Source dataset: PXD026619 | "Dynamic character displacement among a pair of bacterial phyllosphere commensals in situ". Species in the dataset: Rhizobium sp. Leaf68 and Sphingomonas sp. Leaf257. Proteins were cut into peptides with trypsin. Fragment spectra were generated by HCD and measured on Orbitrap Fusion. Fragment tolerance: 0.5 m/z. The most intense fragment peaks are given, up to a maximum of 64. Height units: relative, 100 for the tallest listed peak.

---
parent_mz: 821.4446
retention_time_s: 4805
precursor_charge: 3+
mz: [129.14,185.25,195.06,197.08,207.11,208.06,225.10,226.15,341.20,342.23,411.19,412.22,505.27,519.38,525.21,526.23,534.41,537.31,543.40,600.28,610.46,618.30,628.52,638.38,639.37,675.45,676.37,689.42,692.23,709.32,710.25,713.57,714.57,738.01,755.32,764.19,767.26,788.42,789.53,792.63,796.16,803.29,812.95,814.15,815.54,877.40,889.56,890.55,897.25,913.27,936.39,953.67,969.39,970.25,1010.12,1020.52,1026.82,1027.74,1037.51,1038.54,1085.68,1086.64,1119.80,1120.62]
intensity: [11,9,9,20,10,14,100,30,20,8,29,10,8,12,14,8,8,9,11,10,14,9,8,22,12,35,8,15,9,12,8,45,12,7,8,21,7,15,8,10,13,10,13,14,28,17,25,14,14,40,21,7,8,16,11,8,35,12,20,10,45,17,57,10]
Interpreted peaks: y4 = 505.27 | y5 +L = 618.30 | y6 +G = 675.45 | y7 +L = 788.42 | y8 +T = 889.56 | y10 +PV = 1085.68 | y10++ = 543.40 | y13++ +PKD = 713.57 | y14++ +T = 764.19 | y16++ +NI = 877.40 | y17++ +A = 913.27 | y19++ +NI = 1026.82 | y20++ +W = 1119.80 | y21+++ +H = 792.63 | b2 +SH = 225.10 | b3 +W = 411.19 | b4 +N = 525.21 | b5 +I = 638.38 | b6 +A = 709.32 | b8 +NI = 936.39 | b9 +T = 1037.51 | b9++ = 519.38 | b12++ +PKD = 689.42 | b13++ +P = 738.01 | b2-H2O = 207.11 | b9-NH3 = 1020.52 | a2 = 197.08 | precursor-H2O+++ = 815.54 | b5 M+1 = 639.37 | y6 M+1 = 676.37 | y7 M+1 = 789.53 | y8 M+1 = 890.55 | b9 M+1 = 1038.54 | y10 M+1 = 1086.64
Putative peptide: SHWNIANITPKDPVTLGLTTQR, confident, 99%
Mods: none
Calculated monoisotopic mass: 2461.3078 Da
Matched intensity: 69%
Bond coverage: 15 of 21
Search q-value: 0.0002
Observed mass: 2461.312 Da